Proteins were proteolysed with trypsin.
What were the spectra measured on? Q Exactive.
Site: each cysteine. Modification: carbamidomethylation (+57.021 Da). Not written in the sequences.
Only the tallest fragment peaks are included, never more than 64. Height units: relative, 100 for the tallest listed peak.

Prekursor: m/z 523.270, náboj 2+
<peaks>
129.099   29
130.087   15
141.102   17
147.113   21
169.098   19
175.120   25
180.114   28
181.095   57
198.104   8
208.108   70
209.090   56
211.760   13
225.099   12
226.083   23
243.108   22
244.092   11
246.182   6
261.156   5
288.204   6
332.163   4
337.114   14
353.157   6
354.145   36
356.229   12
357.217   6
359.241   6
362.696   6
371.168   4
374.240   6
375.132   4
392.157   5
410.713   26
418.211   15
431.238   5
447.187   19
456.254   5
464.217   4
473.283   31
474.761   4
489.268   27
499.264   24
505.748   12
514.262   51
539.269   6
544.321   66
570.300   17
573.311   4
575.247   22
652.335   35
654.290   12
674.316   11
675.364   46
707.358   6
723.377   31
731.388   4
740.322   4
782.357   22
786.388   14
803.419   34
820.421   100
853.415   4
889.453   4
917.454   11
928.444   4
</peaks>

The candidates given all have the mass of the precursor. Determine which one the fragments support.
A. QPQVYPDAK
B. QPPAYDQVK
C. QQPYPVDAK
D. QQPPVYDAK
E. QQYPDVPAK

B; QPPAYDQVK.

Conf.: 99%
Assignments: y_1-NH3+ (130.087) | y_1+ (147.113) | b_2-H2O+ (208.108) | b_2-NH3+ (209.090) | y_2+ (246.182) | internal PAY (332.163) | y_3-H2O+ (356.229) | y_3-NH3+ (357.217) | y_3+ (374.240) | y_7++ (410.713) | internal PAYD (447.187) | y_4+ (489.268) | precursor-H2O++ (514.262) | b_5-H2O+ (539.269) | internal PAYDQ (575.247) | y_5+ (652.335) | b_6-H2O+ (654.290) | internal PAYDQV (674.316) | y_6+ (723.377) | b_7-H2O+ (782.357) | y_7+ (820.421)
Likely interfering peptide: QNQMANAIR (2+, m/z 523.27): y_1+ (175.120) | b_2+ (243.108) | y_2+ (288.204) | y_3+ (359.241) | b_3+ (371.168) | y_4+ (473.283) | y_5+ (544.321) | y_6+ (675.364) | y_7+ (803.419)